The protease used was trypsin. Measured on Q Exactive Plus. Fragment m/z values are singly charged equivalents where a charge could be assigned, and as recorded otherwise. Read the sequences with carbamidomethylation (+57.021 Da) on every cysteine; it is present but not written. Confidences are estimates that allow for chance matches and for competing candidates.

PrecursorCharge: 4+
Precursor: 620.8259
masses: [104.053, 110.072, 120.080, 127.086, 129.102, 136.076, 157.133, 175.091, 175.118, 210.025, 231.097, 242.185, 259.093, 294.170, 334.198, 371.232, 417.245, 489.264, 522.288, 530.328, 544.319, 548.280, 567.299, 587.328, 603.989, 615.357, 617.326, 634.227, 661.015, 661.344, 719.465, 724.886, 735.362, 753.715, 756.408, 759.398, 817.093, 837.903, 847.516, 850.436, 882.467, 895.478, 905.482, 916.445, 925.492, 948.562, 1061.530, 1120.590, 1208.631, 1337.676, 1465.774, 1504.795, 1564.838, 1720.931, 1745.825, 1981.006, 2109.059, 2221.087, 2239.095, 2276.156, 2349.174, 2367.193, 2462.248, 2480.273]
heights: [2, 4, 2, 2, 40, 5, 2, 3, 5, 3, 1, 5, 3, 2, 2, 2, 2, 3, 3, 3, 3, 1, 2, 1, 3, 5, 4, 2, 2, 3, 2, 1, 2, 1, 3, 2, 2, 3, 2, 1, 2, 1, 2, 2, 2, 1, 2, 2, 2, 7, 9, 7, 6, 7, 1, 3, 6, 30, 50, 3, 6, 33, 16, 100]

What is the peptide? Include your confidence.
LKEEMEGVVKELAENNHILER - 0.99

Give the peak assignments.
175.12 → y(1) +R
417.25 → y(3) +LE
530.33 → y(4) +I
334.20 → y(5)(2+) +H
895.48 → y(7) +NN
548.28 → y(9)(2+) +AE
1208.63 → y(10) +L
1337.68 → y(11) +E
1465.77 → y(12) +K
489.26 → y(12)(3+)
1564.84 → y(13) +V
522.29 → y(13)(3+)
1720.93 → y(15) +GV
925.49 → y(16)(2+) +E
617.33 → y(16)(3+)
1981.01 → y(17) +M
661.02 → y(17)(3+)
2239.10 → y(19) +EE
2367.19 → y(20) +K
242.19 → b(2) +LK
371.23 → b(3) +E
916.45 → b(8)
850.44 → b(15)(2+)
567.30 → b(15)(3+)
724.89 → y(12)-NH3(2+)
2221.09 → y(19)-H2O
2349.17 → y(20)-H2O
2480.27 → parent
231.10 → internal-EE-CO
259.09 → internal-EE
104.05 → M immonium
110.07 → H immonium
661.34 → y(17)(3+)+i

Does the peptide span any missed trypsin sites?
2 missed, following K2 and K10.